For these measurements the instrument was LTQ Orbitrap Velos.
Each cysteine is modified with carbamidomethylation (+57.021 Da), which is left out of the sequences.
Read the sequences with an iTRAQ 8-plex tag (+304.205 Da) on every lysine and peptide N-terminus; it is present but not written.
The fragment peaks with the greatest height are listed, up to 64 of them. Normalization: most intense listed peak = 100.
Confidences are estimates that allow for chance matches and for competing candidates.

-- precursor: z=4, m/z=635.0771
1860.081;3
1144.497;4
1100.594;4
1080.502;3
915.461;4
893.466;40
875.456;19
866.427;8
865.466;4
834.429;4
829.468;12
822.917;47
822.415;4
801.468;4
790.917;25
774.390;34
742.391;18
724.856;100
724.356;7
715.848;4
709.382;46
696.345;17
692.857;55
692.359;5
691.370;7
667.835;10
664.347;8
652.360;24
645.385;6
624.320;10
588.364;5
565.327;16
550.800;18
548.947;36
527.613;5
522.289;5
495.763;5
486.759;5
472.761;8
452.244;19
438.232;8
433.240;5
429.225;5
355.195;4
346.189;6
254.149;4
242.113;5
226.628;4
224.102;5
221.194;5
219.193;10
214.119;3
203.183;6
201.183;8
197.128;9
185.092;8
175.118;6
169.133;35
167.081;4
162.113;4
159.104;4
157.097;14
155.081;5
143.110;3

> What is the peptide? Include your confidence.
M(ox)LSGPSPVGGSM(ox)GGYESKR (prob. 99%)

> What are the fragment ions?
175.118 (y1 +R); 522.289 (y6(2+)); 1100.594 (y7 +G); 550.800 (y7(2+)); 624.320 (y8(2+) +M(ox)); 667.835 (y9(2+) +S); 696.345 (y10(2+) +G); 724.856 (y11(2+) +G); 774.390 (y12(2+) +V); 822.917 (y13(2+) +P); 548.947 (y13(3+)); 866.427 (y14(2+) +S); 452.244 (b1 +M(ox)); 565.327 (b2 +L); 652.360 (b3 +S); 709.382 (b4 +G); 893.466 (b6 +PS); 664.347 (y10-64(2+)); 692.857 (y11-64(2+)); 715.848 (y11-18(2+)); 742.391 (y12-64(2+)); 790.917 (y13-64(2+)); 834.429 (y14-64(2+)); 588.364 (b3-64); 645.385 (b4-64); 691.370 (b4-18); 829.468 (b6-64); 875.456 (b6-18); 865.466 (a6); 155.081 (int(GP)); 157.097 (int(VG)); 167.081 (int(PS-18)); 169.133 (int(PV-28)); 185.092 (int(PS)); 197.128 (int(PV)); 214.119 (int(VGG)); 224.102 (int(SGP-18)); 242.113 (int(SGP)); 254.149 (int(PVG)); 355.195 (int(LSGP)); 438.232 (int(PSPVG))

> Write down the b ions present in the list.
b1, b2, b3, b4 and b6.

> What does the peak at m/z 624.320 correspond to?
At m/z 624.320 the ion is y8(2+), which denotes the last 8 residues (MGGYESKR), charge 2+.